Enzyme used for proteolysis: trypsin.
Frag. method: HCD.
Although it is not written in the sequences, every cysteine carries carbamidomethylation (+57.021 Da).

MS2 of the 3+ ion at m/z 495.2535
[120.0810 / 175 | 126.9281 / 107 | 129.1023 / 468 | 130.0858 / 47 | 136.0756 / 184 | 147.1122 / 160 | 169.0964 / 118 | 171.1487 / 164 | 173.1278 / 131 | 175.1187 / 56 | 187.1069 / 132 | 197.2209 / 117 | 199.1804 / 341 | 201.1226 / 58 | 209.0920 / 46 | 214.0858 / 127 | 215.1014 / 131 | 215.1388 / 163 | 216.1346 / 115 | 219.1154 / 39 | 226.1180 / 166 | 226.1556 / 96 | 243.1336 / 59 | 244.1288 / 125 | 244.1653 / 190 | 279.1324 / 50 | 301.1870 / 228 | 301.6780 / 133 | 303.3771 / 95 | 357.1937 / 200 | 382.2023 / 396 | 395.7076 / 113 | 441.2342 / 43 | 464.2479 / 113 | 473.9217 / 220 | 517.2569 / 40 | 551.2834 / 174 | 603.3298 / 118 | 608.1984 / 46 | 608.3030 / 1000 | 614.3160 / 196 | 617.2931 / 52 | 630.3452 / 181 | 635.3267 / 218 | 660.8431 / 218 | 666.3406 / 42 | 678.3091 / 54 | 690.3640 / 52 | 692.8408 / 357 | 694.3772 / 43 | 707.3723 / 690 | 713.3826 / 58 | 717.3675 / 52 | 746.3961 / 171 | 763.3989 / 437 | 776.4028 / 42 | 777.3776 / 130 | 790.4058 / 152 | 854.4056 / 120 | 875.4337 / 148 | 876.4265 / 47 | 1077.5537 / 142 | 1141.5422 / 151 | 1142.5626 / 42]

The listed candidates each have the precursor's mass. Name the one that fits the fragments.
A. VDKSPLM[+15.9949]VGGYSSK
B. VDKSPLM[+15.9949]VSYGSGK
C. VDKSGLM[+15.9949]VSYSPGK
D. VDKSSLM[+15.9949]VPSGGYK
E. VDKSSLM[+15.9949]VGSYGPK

E
b and y ions that find a matching peak: 5 for A, 5 for B, 8 for C, 11 for D and 15 for E.

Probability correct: 99%
Labelled peaks: y6 = 608.3030, y7 = 707.3723, y1-H2O = 129.1023, y13++ = 692.8408, y3 = 301.1870, precursor-CH4SO+++ = 473.9217, y12++ = 635.3267, y13-CH4SO++ = 660.8431, y2 = 244.1653, Y immonium = 136.0756, b6 = 630.3452, y5 = 551.2834, y1 = 147.1122, y8-CH4SO = 790.4058, y11 = 1141.5422, y11-CH4SO = 1077.5537, a2 = 187.1069, b2 = 215.1014, internal SL-CO = 173.1278, b7 = 777.3776, internal DK = 244.1288, y8 = 854.4056, y12-CH4SO++ = 603.3298, internal KS = 216.1346, y4 = 464.2479, y2-H2O = 226.1556, b7-CH4SO = 713.3826, internal SL = 201.1226, y1-NH3 = 130.0858, b5 = 517.2569